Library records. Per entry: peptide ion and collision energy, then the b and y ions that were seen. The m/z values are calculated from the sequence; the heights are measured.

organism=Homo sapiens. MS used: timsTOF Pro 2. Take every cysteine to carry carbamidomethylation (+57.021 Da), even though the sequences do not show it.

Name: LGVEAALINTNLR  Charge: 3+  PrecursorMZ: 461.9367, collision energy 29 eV
503.294 52 (y4)
541.298 56 (b6)
617.337 100 (y5)
654.382 46 (b7)
730.421 79 (y6)
843.505 44 (y7)

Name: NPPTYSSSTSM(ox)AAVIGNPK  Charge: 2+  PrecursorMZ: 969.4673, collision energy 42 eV
415.230 100 (y4)
528.314 97 (y5)
573.267 96 (b5)
660.299 45 (b6)
1191.604 61 (y12)
1278.636 54 (y13)
1365.668 70 (y14)
1410.621 47 (b14)

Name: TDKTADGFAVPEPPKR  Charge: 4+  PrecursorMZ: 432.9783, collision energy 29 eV
249.163 37 (y4^2)
362.211 100 (y6^2)
400.267 43 (y3)
418.693 54 (b8^2)
446.225 33 (b4)
497.319 75 (y4)
517.262 12 (b5)
626.362 26 (y5)
689.310 29 (b7)
723.415 29 (y6)
836.378 29 (b8)

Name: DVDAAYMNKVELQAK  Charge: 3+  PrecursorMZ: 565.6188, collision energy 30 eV
330.130 30 (b3)
530.795 37 (y9^2)
588.335 24 (y5)
612.326 37 (y10^2)
647.845 57 (y11^2)
683.363 72 (y12^2)
687.404 51 (y6)
739.353 18 (b13^2)
740.877 100 (y13^2)
790.411 48 (y14^2)
815.499 35 (y7)
929.541 24 (y8)
1060.582 17 (y9)
1107.514 38 (b10)
1223.645 16 (y10)

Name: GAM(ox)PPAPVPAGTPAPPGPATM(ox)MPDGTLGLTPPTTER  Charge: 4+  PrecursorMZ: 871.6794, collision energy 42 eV
350.685 67 (y6^2)
373.154 54 (b4)
401.209 67 (y7^2)
506.257 48 (y4)
541.244 42 (b6)
593.327 62 (y11^2)
603.310 34 (y5)
700.362 100 (y6)
737.365 52 (b8)
793.398 78 (y15^2)
801.410 52 (y7)
834.418 68 (b9)
914.494 42 (y8)
971.516 43 (y9)
1063.524 39 (b12)
1084.600 29 (y10)
1127.048 83 (y22^2)
1162.567 45 (y23^2)
1231.614 22 (b14)
1242.669 50 (y12)
1357.696 48 (y13)
1454.749 35 (y14)
1482.741 30 (b17)

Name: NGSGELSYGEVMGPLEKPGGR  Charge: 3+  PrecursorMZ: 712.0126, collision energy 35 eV
386.215 46 (y4)
455.759 86 (y9^2)
514.310 57 (y5)
521.279 31 (y10^2)
570.813 59 (y11^2)
663.845 16 (y13^2)
745.377 55 (y14^2)
788.893 100 (y15^2)
853.489 61 (y8)
909.956 71 (y17^2)
910.510 28 (y9)
1140.619 30 (y11)
1326.683 36 (y13)

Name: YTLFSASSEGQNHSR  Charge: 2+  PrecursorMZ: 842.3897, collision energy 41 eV
265.118 77 (b2)
513.253 39 (y4)
525.271 100 (b4)
612.303 52 (b5)
641.311 70 (y5)
698.333 45 (y6)
827.375 71 (y7)
914.407 52 (y8)
986.447 64 (b9)
1001.440 70 (y9)
1072.477 88 (y10)
1159.509 57 (y11)
1306.577 62 (y12)
1419.661 53 (y13)